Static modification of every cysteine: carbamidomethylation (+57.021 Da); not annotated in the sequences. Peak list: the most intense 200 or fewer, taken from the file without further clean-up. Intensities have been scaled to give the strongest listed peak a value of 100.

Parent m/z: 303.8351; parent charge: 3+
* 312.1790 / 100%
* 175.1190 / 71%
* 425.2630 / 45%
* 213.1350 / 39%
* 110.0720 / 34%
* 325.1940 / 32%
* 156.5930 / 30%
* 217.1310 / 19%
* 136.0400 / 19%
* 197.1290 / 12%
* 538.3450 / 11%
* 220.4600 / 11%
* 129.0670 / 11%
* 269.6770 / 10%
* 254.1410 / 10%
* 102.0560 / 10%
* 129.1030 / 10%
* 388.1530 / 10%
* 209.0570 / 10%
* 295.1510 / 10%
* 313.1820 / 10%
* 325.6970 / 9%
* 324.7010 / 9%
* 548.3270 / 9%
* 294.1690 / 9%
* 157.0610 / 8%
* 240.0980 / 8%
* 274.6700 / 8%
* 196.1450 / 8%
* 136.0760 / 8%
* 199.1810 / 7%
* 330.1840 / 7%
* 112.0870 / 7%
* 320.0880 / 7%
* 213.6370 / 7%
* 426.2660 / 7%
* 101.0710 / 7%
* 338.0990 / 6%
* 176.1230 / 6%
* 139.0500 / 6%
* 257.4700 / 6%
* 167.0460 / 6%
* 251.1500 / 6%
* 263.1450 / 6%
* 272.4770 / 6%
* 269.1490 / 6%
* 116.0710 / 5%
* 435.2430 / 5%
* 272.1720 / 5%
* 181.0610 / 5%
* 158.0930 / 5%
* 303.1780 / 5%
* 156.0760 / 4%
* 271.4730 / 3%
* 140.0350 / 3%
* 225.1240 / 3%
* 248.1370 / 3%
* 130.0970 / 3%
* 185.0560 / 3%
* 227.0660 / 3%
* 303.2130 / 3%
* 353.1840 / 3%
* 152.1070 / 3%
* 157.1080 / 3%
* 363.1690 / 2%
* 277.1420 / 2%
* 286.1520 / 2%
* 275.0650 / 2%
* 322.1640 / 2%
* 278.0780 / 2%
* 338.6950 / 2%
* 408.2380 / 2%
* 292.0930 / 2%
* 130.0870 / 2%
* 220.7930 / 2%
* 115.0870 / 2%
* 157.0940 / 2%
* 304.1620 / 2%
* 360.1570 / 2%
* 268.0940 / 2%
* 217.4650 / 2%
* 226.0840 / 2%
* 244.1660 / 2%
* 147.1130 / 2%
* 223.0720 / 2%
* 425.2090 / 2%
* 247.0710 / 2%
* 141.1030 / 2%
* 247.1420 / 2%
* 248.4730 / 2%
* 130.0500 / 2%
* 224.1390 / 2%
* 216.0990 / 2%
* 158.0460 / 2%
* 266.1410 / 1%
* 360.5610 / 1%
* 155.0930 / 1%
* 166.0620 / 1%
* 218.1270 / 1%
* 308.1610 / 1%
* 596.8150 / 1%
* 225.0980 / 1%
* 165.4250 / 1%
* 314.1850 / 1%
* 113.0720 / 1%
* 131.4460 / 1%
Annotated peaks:
312.1790 → y2
175.1190 → y1
425.2630 → y3
213.1350 → y3 2+
110.0720 → Imm-H
325.1940 → y5-NH3 2+
156.5930 → y2 2+
538.3450 → y4
269.6770 → y4 2+
102.0560 → Imm-E
295.1510 → y2-NH3
313.1820 → y2 isotope
325.6970 → y5-NH3 2+ isotope
294.1690 → y2-H2O
112.0870 → Imm-R-NH3
213.6370 → y3 2+ isotope
426.2660 → y3 isotope
101.0710 → Imm-Q
176.1230 → y1 isotope
251.1500 → int. IH
158.0930 → y1-NH3
227.0660 → b2-NH3
157.1080 → y1-H2O
408.2380 → y3-NH3
157.0940 → y2 2+ isotope
226.0840 → b2-H2O
216.0990 → a2
314.1850 → y2 2nd isotope
Top candidate: NEQLIHR
P(correct): 90%
Modifications: none
Calculated mass: 908.4828 Da
Backbone bonds with an ion: 4 of 6
Order not shown by the fragments: N1-Q3

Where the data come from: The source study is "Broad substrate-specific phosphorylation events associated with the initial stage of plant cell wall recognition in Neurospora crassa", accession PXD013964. Species of origin: Neurospora crassa. Experimental condition: strain: FGSC 2489; genotype: wild type; medium: Vogel's salts, pre-grown on 2% sucrose; treatment: cellobiose; dose: 0.5%; time: 2 minute. The proteins had been digested by trypsin. The experiment used Q Exactive as its mass spectrometer.